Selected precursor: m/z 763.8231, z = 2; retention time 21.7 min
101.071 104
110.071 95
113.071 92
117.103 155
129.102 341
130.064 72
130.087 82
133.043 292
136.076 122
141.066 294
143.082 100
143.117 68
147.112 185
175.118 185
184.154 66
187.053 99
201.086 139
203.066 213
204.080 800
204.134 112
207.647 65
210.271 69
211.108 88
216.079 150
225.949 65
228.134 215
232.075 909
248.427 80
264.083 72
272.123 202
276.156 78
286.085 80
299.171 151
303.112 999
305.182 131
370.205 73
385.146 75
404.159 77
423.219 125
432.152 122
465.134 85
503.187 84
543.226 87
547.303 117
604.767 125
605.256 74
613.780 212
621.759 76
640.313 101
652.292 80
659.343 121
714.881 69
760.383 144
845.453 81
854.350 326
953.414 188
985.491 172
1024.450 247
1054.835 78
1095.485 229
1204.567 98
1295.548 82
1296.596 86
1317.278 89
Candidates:
* C(+57.02)AAEAAVSDDNFEK, 99%
Calculated monoisotopic mass: 1525.6355 Da | Share of listed intensity explained: 56% | Bond coverage: 10 of 13 | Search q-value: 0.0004 | Measured neutral mass: 1525.632 Da
Assigned peaks: 129.102: y1-H2O, 130.087: y1-NH3, 133.043: a1, 143.082: internal AA, 147.112: y1, 201.086: internal AE, 203.066: internal SD, 204.080: a2, 232.075: b2, 272.123: internal AAE, 276.156: y2, 303.112: b3, 404.159: a4, 423.219: y3, 432.152: b4, 503.187: b5, 652.292: y5, 854.350: y7, 953.414: y8, 1024.450: y9, 1095.485: y10, 1295.548: y12

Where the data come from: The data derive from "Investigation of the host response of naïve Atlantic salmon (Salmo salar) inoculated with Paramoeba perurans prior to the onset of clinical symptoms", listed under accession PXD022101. Sampled organism(s): Salmo salar. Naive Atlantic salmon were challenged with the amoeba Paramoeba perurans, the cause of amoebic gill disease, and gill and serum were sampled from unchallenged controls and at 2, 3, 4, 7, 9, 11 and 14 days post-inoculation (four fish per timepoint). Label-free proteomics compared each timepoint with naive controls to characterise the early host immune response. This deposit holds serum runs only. The sample: material: blood serum. The digest was prepared with trypsin. Instrument used: Q Exactive. Fragmentation used: HCD.